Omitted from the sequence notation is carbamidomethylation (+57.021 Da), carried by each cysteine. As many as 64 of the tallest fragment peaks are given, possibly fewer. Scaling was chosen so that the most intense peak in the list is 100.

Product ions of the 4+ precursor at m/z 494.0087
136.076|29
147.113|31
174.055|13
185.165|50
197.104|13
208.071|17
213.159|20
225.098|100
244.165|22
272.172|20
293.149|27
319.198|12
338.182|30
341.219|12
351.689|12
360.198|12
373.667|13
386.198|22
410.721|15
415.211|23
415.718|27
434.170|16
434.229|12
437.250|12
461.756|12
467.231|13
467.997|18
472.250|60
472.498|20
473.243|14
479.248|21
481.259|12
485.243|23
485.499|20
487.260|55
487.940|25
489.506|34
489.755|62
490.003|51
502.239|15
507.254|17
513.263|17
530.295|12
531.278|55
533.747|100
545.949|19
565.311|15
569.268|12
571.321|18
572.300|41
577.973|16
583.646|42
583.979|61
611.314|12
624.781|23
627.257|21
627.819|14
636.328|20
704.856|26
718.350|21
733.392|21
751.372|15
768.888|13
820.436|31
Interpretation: SHLVQHQSVHSGERPFK 99%
PTMs: none
Chemical formula: C86H133N29O25
Theoretical neutral mass: 1972.0027 Da
Precursor error: +1.5 ppm
Explained intensity: 48%
Backbone bonds with an ion: 11 of 16
Protein: Zinc finger protein with KRAB and SCAN domains 5 (ZKSCAN5, Q9Y2L8)
Position in protein: 618-634
Protein's organism: Homo sapiens
Peak assignments:
y(1): 147.113
y(6): 733.392
y(7): 820.436
y(7) 2+: 410.721
y(8) 2+: 479.248
y(10) 2+: 572.300
y(11) 2+: 636.328
y(12) 2+: 704.856
y(13) 2+: 768.888
y(14) 3+: 545.949
y(15) 3+: 583.646
y(16) 4+: 472.250
b(2): 225.098
b(3): 338.182
b(4): 437.250
b(5): 565.311
b(6) 2+: 351.689
b(7) 2+: 415.718
y(11)-NH3 2+: 627.819
a(2): 197.104
parent-H2O 4+: 489.506
parent-NH3 4+: 489.755
internal-LVQ: 341.219
y(16) 4+ isotope: 472.498
parent-NH3 4+ isotope: 490.003
y(15) 3+ isotope: 583.979

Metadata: Species: Homo sapiens. The sample: strain: U2OS; treatment: hydroxyurea; time: 2 h; extract: His10-SUMO-2 conjugate purification (denaturing). Protease for the digest: trypsin. Fragmentation was carried out by HCD.